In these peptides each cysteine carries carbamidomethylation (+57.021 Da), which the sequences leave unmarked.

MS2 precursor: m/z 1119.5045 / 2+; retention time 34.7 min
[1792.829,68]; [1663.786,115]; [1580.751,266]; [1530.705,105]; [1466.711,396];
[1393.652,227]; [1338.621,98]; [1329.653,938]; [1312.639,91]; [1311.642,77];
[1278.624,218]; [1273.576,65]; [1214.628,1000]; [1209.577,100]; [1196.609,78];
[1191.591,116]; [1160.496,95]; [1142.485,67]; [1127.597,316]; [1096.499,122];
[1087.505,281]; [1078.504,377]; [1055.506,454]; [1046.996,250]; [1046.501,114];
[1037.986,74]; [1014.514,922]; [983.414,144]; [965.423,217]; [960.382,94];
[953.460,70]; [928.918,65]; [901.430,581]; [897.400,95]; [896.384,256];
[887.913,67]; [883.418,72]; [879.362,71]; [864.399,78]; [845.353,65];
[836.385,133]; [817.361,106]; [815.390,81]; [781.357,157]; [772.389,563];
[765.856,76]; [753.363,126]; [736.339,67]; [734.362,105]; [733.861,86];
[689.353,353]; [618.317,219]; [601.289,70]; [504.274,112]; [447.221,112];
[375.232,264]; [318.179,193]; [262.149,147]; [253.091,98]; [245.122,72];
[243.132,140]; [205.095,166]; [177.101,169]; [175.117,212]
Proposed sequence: GFIEM(+15.99)NHDSILEM(+15.99)ANELSR (99%)
Formula: C93H148N26O34S2 | Backbone bonds with an ion: 16 of 18 | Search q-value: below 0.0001 | From protein: DUF4440 domain-containing protein (Fjoh_2899, A5FFV5) | Protein's organism: Flavobacterium johnsoniae | Residues the ladder does not order: G1-F2, M5-N6
Interpreted peaks: 175.117 is y1 +R; 262.149 is y2 +S; 375.232 is y3 +L; 504.274 is y4 +E; 618.317 is y5 +N; 689.353 is y6 +A; 836.385 is y7 +M(+15.99); 965.423 is y8 +E; 1078.504 is y9 +L; 1191.591 is y10 +I; 1278.624 is y11 +S; 1393.652 is y12 +D; 1530.705 is y13 +H; 765.856 is y13(2+); 205.095 is b2 +GF; 318.179 is b3 +I; 447.221 is b4 +E; 845.353 is b7 +M(+15.99)NH; 960.382 is b8 +D; 1160.496 is b10 +SI; 1273.576 is b11 +L; 245.122 is y2-NH3; 601.289 is y5-NH3; 772.389 is y7-CH4SO; 901.430 is y8-CH4SO; 1014.514 is y9-CH4SO; 1127.597 is y10-CH4SO; 1214.628 is y11-CH4SO; 1329.653 is y12-CH4SO; 1466.711 is y13-CH4SO; 733.861 is y13-CH4SO(2+); 1580.751 is y14-CH4SO; 781.357 is b7-CH4SO; 896.384 is b8-CH4SO; 983.414 is b9-CH4SO; 1096.499 is b10-CH4SO; 1142.485 is b10-H2O; 1209.577 is b11-CH4SO; 1338.621 is b12-CH4SO; 177.101 is a2; 817.361 is a7; 1087.505 is p-CH4SO(2+); 734.362 is y13-CH4SO(2+) M+1

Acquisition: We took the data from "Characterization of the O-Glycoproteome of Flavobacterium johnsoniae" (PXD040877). Sample: Flavobacterium johnsoniae UW101. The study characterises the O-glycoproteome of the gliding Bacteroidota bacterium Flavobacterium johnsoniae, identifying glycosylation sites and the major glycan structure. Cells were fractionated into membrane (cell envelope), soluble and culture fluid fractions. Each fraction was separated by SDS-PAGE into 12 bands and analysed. Recorded for this sample: strain: UW101; material: soluble fraction; extract: SDS-PAGE gel bands, trypsin digest. Digestion protease: trypsin. Measured on Orbitrap Fusion Lumos.